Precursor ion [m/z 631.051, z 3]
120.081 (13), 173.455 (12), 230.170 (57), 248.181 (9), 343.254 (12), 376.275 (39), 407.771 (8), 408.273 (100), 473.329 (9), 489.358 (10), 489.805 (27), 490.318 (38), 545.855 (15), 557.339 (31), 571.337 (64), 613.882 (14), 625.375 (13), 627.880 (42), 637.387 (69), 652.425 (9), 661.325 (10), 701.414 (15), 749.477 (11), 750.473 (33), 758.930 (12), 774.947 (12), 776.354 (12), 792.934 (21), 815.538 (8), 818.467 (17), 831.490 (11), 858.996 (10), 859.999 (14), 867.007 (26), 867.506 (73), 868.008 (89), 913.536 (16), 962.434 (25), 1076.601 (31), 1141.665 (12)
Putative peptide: [TMT6plex]-LK[TMT6plex]DYYIFNK[TMT6plex]
Estimated confidence: 0.99
Chemical formula: C83[13C]12H146N15[15N]3O21
Matched intensity: 57%
Bonds covered: 7 of 8
Observed mass: 1890.131 Da
Order not fixed by the main ion series: K2-D3
Fragment matches: 408.273 b3 2+ | 637.387 y3 | 571.337 b5 2+ | 230.170 intact tag | 627.880 b6 2+ | 376.275 y1 | 490.318 y2 | 750.473 y4 | 1076.601 y6 | 489.805 b4 2+ | 913.536 y5 | 701.414 b7 2+ | 625.375 precursor-NH3 3+ | 120.081 imm F | 774.947 y8 2+ | 1141.665 b5 | 343.254 b1 | 815.538 b3

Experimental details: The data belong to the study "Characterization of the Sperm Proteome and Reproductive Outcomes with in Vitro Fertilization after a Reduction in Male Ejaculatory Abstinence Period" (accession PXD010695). Sampled organism(s): Homo sapiens. Conditions of this sample: material: sperm from semen; clinical group: normal. Enzyme: trypsin. Instrument and fragmentation method: Orbitrap Fusion, HCD.